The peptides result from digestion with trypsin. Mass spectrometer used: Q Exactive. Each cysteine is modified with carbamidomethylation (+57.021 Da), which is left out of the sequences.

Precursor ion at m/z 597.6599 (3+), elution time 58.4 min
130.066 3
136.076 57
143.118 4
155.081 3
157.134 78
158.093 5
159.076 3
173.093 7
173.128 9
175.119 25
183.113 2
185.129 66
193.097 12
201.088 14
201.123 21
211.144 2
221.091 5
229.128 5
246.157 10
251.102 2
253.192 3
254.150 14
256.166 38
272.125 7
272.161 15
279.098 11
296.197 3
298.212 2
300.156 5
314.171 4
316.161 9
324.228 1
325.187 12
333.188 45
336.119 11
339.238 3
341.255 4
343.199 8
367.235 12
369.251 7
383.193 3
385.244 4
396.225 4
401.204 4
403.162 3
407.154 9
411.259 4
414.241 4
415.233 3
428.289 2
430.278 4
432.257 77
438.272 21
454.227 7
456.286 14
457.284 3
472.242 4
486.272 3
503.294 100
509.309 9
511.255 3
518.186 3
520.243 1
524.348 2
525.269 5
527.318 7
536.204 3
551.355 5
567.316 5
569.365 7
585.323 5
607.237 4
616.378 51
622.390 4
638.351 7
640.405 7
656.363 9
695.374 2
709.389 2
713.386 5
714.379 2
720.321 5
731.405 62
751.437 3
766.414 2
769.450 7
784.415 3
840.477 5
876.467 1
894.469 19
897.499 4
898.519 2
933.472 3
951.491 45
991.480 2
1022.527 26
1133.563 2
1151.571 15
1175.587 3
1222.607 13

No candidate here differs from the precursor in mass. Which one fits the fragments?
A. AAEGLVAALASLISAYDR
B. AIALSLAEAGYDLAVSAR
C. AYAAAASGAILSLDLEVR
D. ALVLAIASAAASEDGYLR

B: AIALSLAEAGYDLAVSAR. Matches (b and y ions) = 2 for A, 22 for B, 1 for C and 2 for D.

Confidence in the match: high
Ion assignments:
mz,ion
175.119,y1
246.157,y2
333.188,y3
432.257,y4
503.294,y5
616.378,y6
731.405,y7
894.469,y8
951.491,y9
1022.527,y10
1151.571,y11
1222.607,y12
185.129,b2
256.166,b3
369.251,b4
456.286,b5
569.365,b6
640.405,b7
769.450,b8
840.477,b9
897.499,b10
1175.587,b12
158.093,y1-NH3
229.128,y2-NH3
316.161,y3-NH3
415.233,y4-NH3
486.272,y5-NH3
714.379,y7-NH3
876.467,y8-H2O
933.472,y9-H2O
1133.563,y11-H2O
438.272,b5-H2O
551.355,b6-H2O
622.390,b7-H2O
751.437,b8-H2O
157.134,a2
341.255,a4
428.289,a5
159.076,internal SA
173.093,internal AE-CO
173.128,internal LS-CO
183.113,internal LS-H2O
193.097,internal GY-CO
201.088,internal AE
201.123,internal LS
221.091,internal GY
251.102,internal YD-CO
254.150,internal ALS-H2O
272.125,internal AEA
272.161,internal ALS
279.098,internal YD
298.212,internal IAL
300.156,internal DLA
314.171,internal LAE
336.119,internal GYD
385.244,internal IALS
401.204,internal SLAE
407.154,internal AGYD
136.076,immonium Y